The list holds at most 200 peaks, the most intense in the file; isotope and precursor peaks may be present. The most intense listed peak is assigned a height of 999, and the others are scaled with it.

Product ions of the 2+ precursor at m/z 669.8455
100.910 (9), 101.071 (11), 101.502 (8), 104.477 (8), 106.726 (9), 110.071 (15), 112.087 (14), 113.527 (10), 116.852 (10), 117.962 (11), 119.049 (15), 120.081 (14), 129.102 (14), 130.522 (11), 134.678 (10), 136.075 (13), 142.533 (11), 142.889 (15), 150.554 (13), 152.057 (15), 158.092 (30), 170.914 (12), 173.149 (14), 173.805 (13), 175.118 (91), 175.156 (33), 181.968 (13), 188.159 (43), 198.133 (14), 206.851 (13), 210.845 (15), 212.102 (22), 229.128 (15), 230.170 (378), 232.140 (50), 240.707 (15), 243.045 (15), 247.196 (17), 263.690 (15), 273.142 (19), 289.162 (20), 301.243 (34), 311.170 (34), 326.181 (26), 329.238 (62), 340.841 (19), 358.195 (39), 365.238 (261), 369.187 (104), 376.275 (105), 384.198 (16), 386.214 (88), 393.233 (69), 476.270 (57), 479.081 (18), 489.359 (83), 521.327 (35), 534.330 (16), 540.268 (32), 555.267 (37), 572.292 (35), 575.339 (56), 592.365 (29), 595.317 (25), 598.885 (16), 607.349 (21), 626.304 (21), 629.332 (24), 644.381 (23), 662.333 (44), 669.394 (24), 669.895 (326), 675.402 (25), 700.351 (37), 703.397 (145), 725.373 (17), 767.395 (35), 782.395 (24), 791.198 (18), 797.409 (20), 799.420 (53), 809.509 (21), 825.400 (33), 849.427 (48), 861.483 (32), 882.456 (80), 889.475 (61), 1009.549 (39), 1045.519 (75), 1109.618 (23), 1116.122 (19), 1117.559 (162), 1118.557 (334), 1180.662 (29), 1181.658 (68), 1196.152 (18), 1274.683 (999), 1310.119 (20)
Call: (tmt)-YM(ox)VQWPGGR (near certain, 99%)
Theoretical neutral mass: 1337.6753 Da
Error: +0.8 ppm
Cleavages seen: 8 of 8
From protein: Constitutive coactivator of PPAR-gamma-like protein 2 (Fam120c, Q8C3F2)
Protein's organism: Mus musculus
Observed mass: 1337.676 Da
Fragment ions:
- whole tag, 230.170
- a1, 365.238
- b4-CH4SO, 703.397
- y4-NH3, 369.187
- y1, 175.118
- y4, 386.214
- y8-CH4SO, 882.456
- b1, 393.233
- b5-CH4SO, 889.475
- b2-CH4SO, 476.270
- b3-CH4SO, 575.339
- y7, 799.420
- y2, 232.140
- y6, 700.351
- y5-NH3, 555.267
- b4, 767.395
- y5, 572.292
- b2, 540.268
- y1-NH3, 158.092
- y7-NH3, 782.395
- int PGG, 212.102
- y3, 289.162
- Imm-R-NH3, 112.087
- Imm-Y, 136.075
- Imm-Q, 101.071

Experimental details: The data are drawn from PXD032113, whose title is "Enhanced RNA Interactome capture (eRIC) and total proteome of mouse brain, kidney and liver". Taxonomy: Mus musculus. The sample: strain: C57BL/6J; genotype: wild type. Proteolysis was carried out with trypsin. For these measurements the instrument was Orbitrap Fusion Lumos.